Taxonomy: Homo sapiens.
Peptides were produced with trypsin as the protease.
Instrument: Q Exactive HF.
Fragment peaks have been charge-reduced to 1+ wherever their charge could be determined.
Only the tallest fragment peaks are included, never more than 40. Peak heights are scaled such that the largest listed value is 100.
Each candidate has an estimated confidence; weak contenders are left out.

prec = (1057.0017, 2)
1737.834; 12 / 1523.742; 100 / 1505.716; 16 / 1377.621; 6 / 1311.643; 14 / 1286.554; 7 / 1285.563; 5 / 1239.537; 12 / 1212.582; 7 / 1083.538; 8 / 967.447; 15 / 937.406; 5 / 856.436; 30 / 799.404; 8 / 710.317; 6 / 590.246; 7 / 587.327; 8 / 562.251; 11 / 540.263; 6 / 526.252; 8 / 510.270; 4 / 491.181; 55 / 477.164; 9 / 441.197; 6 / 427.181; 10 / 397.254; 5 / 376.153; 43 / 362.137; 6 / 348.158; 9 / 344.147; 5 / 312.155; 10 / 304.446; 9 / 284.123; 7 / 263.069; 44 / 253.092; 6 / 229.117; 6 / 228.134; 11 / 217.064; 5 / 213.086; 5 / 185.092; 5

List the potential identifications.
M[+15.9949]DIDVPDVEVQGPDW[+3.9949]HLK
Assignment confidence: fairly high

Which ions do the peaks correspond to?
397.254 is y3 | 587.327 is y4 | 799.404 is y6 | 856.436 is y7 | 1083.538 is y9 | 1212.582 is y10 | 1311.643 is y11 | 1523.742 is y13 | 1737.834 is y15 | 263.069 is b2 | 376.153 is b3 | 491.181 is b4 | 590.246 is b5 | 967.447 is y8-NH3 | 1505.716 is y13-H2O | 312.155 is b3-CH4SO | 427.181 is b4-CH4SO | 1239.537 is b11-H2O | 348.158 is a3 | 562.251 is a5 | 185.092 is int PD-CO | 213.086 is int PD | 228.134 is int VQ | 229.117 is int DI | 441.197 is int PDVE | 540.263 is int PDVEV

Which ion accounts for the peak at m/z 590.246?
The annotation at m/z 590.246 is b5, which stands for the first 5 residues (MDIDV), charge 1+.